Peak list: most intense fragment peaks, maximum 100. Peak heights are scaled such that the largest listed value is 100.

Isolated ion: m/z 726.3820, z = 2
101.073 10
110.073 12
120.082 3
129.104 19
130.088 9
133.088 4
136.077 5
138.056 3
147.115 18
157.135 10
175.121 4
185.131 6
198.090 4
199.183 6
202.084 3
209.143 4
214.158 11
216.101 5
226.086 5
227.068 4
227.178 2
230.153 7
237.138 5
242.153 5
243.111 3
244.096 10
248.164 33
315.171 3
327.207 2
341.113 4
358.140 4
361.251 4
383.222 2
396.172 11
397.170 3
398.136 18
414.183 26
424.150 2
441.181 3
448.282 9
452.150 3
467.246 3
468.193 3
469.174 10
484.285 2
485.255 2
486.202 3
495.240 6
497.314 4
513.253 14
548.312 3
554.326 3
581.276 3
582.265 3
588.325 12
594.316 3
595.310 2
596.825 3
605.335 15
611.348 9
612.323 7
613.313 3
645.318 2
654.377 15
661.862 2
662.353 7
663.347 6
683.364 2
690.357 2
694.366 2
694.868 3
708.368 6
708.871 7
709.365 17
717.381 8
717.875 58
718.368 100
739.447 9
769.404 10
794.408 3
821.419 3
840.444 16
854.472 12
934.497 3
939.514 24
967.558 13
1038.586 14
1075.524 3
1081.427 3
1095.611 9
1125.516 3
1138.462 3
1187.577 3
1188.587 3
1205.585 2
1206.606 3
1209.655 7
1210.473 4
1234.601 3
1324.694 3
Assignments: y_1 = 175.121, y_3 = 383.222, y_6 = 654.377, y_7 = 769.404, y_8 = 840.444, y_9 = 939.514, y_10 = 1038.586, y_11++ = 588.325, y_12++ = 661.862, b_3 = 414.183, b_4 = 513.253, b_5 = 612.323, b_6 = 683.364, b_11 = 1206.606, b_3-H2O = 396.172, b_4-H2O = 495.240, b_5-H2O = 594.316, b_11-H2O = 1188.587, a_4 = 485.255, precursor-H2O++ = 717.381, precursor-NH3++ = 717.875, H immonium = 110.073, F immonium = 120.082
Assignment: EFHVVADTGIHAR
Assignment confidence: very high, 99%
Modifications: none
Molecular formula: C64H98N20O19
Monoisotopic mass: 1450.7317 Da
Precursor mass error: +12.2 ppm
Intensity explained: 32%
Measured neutral mass: 1450.749 Da
Residues the ladder does not order: T8-I10

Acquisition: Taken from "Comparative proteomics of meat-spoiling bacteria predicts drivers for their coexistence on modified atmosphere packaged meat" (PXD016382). Sample details: material: bacterial cells; medium: meat simulation medium; time: exponential growth phase. enzyme=trypsin. Instrument used: Q Exactive HF-X. Fragmentation used: HCD.